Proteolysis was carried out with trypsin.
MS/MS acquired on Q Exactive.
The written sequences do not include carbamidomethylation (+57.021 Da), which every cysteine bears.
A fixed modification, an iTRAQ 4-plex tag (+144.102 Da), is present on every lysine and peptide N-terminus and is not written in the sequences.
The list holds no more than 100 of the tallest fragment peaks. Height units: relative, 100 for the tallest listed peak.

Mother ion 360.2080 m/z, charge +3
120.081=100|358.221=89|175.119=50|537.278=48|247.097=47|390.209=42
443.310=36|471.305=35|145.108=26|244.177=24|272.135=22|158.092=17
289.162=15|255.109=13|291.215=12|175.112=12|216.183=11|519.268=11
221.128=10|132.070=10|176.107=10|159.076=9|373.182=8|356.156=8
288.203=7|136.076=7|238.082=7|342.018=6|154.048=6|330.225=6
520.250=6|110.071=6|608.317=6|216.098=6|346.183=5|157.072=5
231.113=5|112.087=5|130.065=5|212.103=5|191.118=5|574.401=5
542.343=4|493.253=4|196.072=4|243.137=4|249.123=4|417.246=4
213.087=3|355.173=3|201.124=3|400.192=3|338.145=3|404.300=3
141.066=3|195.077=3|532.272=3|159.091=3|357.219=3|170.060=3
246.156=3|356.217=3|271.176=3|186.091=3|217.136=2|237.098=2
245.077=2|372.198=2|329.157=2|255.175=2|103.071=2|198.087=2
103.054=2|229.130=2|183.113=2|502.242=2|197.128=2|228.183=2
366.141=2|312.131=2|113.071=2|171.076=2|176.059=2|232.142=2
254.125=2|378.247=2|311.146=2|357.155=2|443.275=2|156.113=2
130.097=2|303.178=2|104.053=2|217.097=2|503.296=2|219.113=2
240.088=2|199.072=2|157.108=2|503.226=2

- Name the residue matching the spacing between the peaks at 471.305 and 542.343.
  The two peaks differ by 71.038; this matches alanine (A), residue mass 71.037.

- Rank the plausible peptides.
  VNLAFTNR (confidence 0.99)

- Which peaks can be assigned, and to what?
  imm R-NH3 at 112.09, imm F at 120.08, tag ion at 145.11, y1-H2O at 157.11, y1-NH3 at 158.09, y1 at 175.12, internal AF-CO at 191.12, internal TN-H2O at 198.09, internal TN at 216.10, a1 at 216.18, internal AF at 219.11, internal FT-CO at 221.13, internal FT-H2O at 231.11, b1 at 244.18, internal FT at 249.12, y2-NH3 at 272.14, y2 at 289.16, a2 at 330.23, b2 at 358.22, y3-H2O at 372.20, y3-NH3 at 373.18, y3 at 390.21, a3 at 443.31, b3 at 471.31, y4-H2O at 519.27, y4-NH3 at 520.25, y4 at 537.28, b4 at 542.34, y5 at 608.32